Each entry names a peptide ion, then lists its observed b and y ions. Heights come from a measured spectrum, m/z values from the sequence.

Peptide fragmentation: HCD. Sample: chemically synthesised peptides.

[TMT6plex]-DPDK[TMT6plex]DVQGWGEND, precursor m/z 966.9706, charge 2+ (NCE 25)
345.197;999[b1] 557.277;480[b3] 628.848;190[b7²⁺] 657.359;170[b8²⁺] 677.253;90[y6] 750.398;609[b9²⁺] 778.909;170[b10²⁺] 794.876;90[y12²⁺]
843.430;519[b11²⁺] 900.452;539[b12²⁺] 904.380;170[y8] 1029.562;220[b5] 1128.630;120[b6] 1256.689;130[b7] 1313.710;50[b8] 1376.664;240[y10]
1588.744;280[y12]

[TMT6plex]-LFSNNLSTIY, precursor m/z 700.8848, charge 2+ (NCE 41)
182.081;40[y1] 295.165;30[y2] 343.254;200[b1] 490.323;330[b2] 577.355;180[b3] 691.398;539[b4] 805.441;999[b5] 918.525;120[b6]
1005.557;60[b7] 1106.604;10[b8]

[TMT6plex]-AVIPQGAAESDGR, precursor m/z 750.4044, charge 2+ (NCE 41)
175.119;120[y1] 232.140;909[y2] 301.207;859[b1] 347.167;50[y3] 400.276;999[b2] 434.199;120[y4] 513.360;450[b3] 563.242;30[y5]
634.279;30[y6] 705.316;30[y7] 738.471;30[b5] 762.338;80[y8] 795.493;30[b6] 866.530;20[b7] 890.396;30[y9] 937.567;10[b8]
987.449;410[y10] 1100.533;80[y11] 1199.601;50[y12]

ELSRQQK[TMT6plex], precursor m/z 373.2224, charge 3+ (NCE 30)
376.276;659[y1] 394.751;180[y4²⁺] 438.267;999[y5²⁺] 494.809;140[y6²⁺] 504.334;100[y2] 632.393;60[y3]

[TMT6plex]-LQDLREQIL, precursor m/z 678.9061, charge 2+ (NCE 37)
132.102;32[y1] 245.186;64[y2] 343.254;193[b1] 428.266;97[b5²⁺] 471.313;97[b2] 492.787;97[b6²⁺] 556.817;290[b7²⁺] 586.340;999[b3]
613.359;129[b8²⁺] 658.388;161[y5] 699.424;129[b4] 771.472;838[y6] 886.499;32[y7] 1014.558;97[y8]

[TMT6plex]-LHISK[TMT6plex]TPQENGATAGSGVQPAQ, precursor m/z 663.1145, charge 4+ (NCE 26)
147.076;441[y1] 218.114;118[y2] 315.166;999[y3] 443.225;59[y4] 555.323;59[b11³⁺] 579.002;118[b12³⁺] 612.684;118[b13³⁺] 636.363;147[b14³⁺]
655.370;147[b15³⁺] 684.381;118[b16³⁺] 703.388;353[b17³⁺] 736.411;294[b18³⁺] 743.368;29[y8] 779.097;500[b19³⁺] 811.448;29[b20³⁺] 832.480;59[b11²⁺]
835.127;59[b21³⁺] 867.999;176[b12²⁺] 918.523;118[b13²⁺] 954.041;118[b14²⁺] 982.552;118[b15²⁺] 1026.068;59[b16²⁺] 1054.579;323[b17²⁺] 1104.113;176[b18²⁺]
1168.142;59[b19²⁺]

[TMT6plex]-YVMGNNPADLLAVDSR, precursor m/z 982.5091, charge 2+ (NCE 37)
175.119;150[y1] 262.151;999[y2] 377.178;70[y3] 393.234;529[b1] 476.246;30[y4] 492.302;350[b2] 547.283;70[y5] 623.342;180[b3]
660.367;50[y6] 680.364;90[b4] 773.452;430[y7] 794.407;150[b5] 888.479;40[y8] 908.450;270[b6] 959.516;20[y9] 1005.503;10[b7]
1056.568;150[y10] 1076.540;20[b8] 1170.611;40[y11] 1191.567;140[b9] 1284.654;20[y12] 1304.651;40[b10] 1341.676;80[y13] 1417.735;20[b11]
1472.716;90[y14] 1488.772;10[b12] 1571.785;50[y15] 1702.867;20[b14]

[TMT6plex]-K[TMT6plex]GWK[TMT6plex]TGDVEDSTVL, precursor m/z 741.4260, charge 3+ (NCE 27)
132.102;103[y1] 231.170;344[y2] 294.218;69[b1²⁺] 587.428;34[b1] 594.397;69[b4²⁺] 644.921;34[b5²⁺] 730.945;448[b7²⁺] 780.479;69[b8²⁺]
845.001;172[b9²⁺] 902.514;344[b10²⁺] 946.030;310[b11²⁺] 996.554;999[b12²⁺] 1046.088;172[b13²⁺]

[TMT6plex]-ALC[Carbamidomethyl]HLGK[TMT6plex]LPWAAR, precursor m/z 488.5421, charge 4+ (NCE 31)
175.119;90[y1] 300.666;50[y5²⁺] 301.207;30[b1] 317.193;30[y3] 356.194;400[b4²⁺] 412.736;90[b5²⁺] 413.586;180[b7³⁺] 441.247;40[b6²⁺]
451.281;220[b8³⁺] 459.949;60[y10³⁺] 483.632;10[b9³⁺] 503.272;50[y4] 513.292;10[y11³⁺] 535.837;50[y7²⁺] 545.658;20[b10³⁺] 564.348;999[y8²⁺]
569.337;50[b11³⁺] 574.322;390[b3] 593.016;20[b12³⁺] 600.325;300[y5] 619.876;30[b7²⁺] 620.890;629[y9²⁺] 676.418;40[b8²⁺] 689.419;100[y10²⁺]
711.381;130[b4] 713.409;50[y6]

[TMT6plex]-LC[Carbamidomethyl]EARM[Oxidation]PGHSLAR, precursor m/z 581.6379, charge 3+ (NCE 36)
175.119;999[y1] 246.156;71[y2] 292.169;71[y5²⁺] 343.254;214[b1] 359.240;71[y3] 369.206;250[y7²⁺] 430.237;714[b5²⁺] 446.272;143[y4]
503.285;214[b2] 503.754;36[b6²⁺] 556.293;250[y10²⁺] 580.791;36[b8²⁺] 583.331;143[y5] 632.328;928[b3] 640.353;178[y6] 649.321;36[b9²⁺]
692.837;71[b10²⁺] 700.830;36[y12²⁺] 703.365;285[b4] 737.405;892[y7] 749.379;107[b11²⁺] 784.897;178[b12²⁺] 884.441;71[y8]